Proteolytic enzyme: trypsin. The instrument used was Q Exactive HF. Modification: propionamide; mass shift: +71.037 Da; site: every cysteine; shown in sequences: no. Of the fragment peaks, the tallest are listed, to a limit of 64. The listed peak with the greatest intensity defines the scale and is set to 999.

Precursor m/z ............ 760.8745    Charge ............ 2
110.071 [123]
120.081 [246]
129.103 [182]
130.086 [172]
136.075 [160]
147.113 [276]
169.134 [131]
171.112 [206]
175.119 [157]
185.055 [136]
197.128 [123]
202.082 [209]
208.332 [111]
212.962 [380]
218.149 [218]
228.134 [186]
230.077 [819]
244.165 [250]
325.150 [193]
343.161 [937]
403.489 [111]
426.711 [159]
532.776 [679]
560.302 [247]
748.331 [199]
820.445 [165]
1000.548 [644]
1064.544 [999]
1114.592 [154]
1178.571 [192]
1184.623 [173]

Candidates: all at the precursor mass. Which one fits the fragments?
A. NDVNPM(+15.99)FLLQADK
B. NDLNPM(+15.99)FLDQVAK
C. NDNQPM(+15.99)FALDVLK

Selected: B, NDLNPM(+15.99)FLDQVAK. Matches (b and y ions) = 2 for A, 9 for B and 2 for C.

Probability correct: 99%
Ion assignments:
120.08 → immonium F
129.10 → y1-H2O
130.09 → y1-NH3
147.11 → y1
171.11 → internal VA
202.08 → a2
218.15 → y2
228.13 → internal LN
230.08 → b2
325.15 → b3-H2O
343.16 → b3
532.78 → y9++
560.30 → y5
748.33 → internal PM(+15.99)FLDQ
820.45 → y7
1000.55 → y9-CH4SO
1064.54 → y9
1114.59 → y10-CH4SO
1178.57 → y10